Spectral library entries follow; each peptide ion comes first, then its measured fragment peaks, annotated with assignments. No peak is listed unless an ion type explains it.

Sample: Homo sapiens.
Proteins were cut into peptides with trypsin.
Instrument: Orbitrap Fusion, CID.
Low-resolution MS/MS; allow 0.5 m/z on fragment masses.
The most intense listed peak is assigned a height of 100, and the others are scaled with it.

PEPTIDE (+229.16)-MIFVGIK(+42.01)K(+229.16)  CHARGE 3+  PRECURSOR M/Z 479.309
-----
1) 273.8|44 y2++
2) 330.3|39 y3++
3) 358.8|87 y4++
4) 376.3|100 y1
5) 377.3|6 y1 iso1
6) 389.4|21 b5++
7) 408.4|13 y5++
8) 445.9|44 b6++
9) 528.4|3 y2-H2O
10) 531.0|79 b7++
11) 546.3|92 y2
12) 547.4|12 y2 iso1
13) 621.3|12 b3
14) 622.4|3 b3 iso1
15) 659.3|3 y3
16) 716.5|6 y4
17) 720.3|48 b4
18) 777.5|62 b5
19) 778.5|14 b5 iso1
20) 890.6|18 b6
21) 891.8|3 b6 iso1
-----
How sure: confident, 99%

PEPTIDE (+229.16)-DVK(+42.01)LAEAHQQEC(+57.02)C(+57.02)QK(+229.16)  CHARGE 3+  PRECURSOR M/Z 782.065
-----
1) 376.2|21 y1
2) 504.3|16 y2
3) 568.2|29 b8++
4) 596.4|26 b3-H2O or y7-H2O++
5) 614.4|21 b3
6) 632.5|100 b9++
7) 664.4|23 y3
8) 674.0|45 y8++
9) 696.4|40 b10++
10) 709.3|75 y9++
11) 727.5|30 b4
12) 760.8|88 b11++
13) 798.5|20 b5
14) 824.3|48 y4
15) 841.0|16 b12++
16) 866.1|12 y12++
17) 927.6|69 b6
18) 928.8|16 b6 iso1
19) 951.0|26 y13++
20) 953.6|54 y5
21) 998.6|66 b7
22) 999.6|13 b7 iso1
23) 1081.6|58 y6
24) 1135.8|24 b8
25) 1209.8|34 y7
-----
How sure: confident, 99%

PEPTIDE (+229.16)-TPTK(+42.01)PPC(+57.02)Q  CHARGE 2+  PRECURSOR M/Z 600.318
-----
1) 404.3|2 y3
2) 483.2|2 y4-H2O
3) 501.2|85 y4
4) 502.3|4 y4 iso1
5) 527.3|4 b7++
6) 529.4|4 b3
7) 591.3|3 precursor-H2O++
8) 671.4|4 y5
9) 699.5|100 b4
10) 796.5|2 b5
11) 1053.6|5 b7
-----
How sure: confident, 99%

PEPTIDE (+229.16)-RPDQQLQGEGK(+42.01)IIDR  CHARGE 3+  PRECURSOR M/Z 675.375
-----
1) 299.8|88 b3++
2) 363.8|7 b4++
3) 372.2|6 y6++
4) 386.5|8 b1
5) 403.3|6 y3
6) 484.6|25 b6++
7) 516.3|12 y4
8) 520.5|7 y9-H2O++
9) 548.5|44 b7++
10) 576.7|12 b8++ or y10-H2O++
11) 598.3|21 b3
12) 599.3|6 b3 iso1
13) 641.6|41 b9++
14) 743.4|23 y6
15) 744.5|9 y6 iso1
16) 755.1|41 b11++
17) 811.7|29 b12++
18) 837.4|6 b5-NH3
19) 854.6|9 b5
20) 868.3|15 b13++
21) 872.5|7 y7
22) 926.0|100 b14++
23) 929.6|37 y8
24) 930.7|12 y8 iso1
25) 967.7|7 b6
26) 1057.6|11 y9
27) 1058.7|8 y9 iso1
28) 1095.9|5 b7
29) 1409.8|7 y12-NH3
30) 1426.9|14 y12
31) 1427.9|13 y12 iso1
-----
How sure: confident, 99%

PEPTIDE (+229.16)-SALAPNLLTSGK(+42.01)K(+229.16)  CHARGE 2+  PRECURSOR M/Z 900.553
-----
1) 376.1|16 y1
2) 388.3|25 b2
3) 501.3|55 b3
4) 544.4|8 a4
5) 572.3|75 b4
6) 690.4|19 y4
7) 791.4|19 y5
8) 891.6|32 precursor-H2O++
9) 1017.5|9 y7
10) 1211.8|8 y9-NH3
11) 1228.8|100 y9
12) 1299.9|34 y10
-----
How sure: confident, 98%

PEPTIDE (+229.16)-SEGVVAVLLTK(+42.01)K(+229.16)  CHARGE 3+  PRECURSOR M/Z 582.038
-----
1) 324.4|10 y3++
2) 376.3|96 y1
3) 377.3|11 y1 iso1
4) 380.9|12 y4++
5) 386.8|15 b6++
6) 436.5|58 b7++
7) 492.9|90 b8++
8) 546.4|34 y2
9) 547.3|7 y2 iso1
10) 549.5|78 b9++
11) 576.0|18 precursor-H2O+++
12) 591.0|25 b10-H2O++
13) 600.0|37 b10++
14) 647.5|46 y3
15) 676.1|100 b11-H2O++
16) 684.7|20 b11++
17) 701.3|4 b5
18) 742.5|14 y4-H2O
19) 760.5|15 y4
20) 761.5|3 y4 iso1
21) 772.4|10 b6
22) 855.6|4 y5-H2O
23) 873.7|4 y5
24) 984.6|10 b8
25) 985.7|4 b8 iso1
26) 1097.7|6 b9
-----
How sure: confident, 99%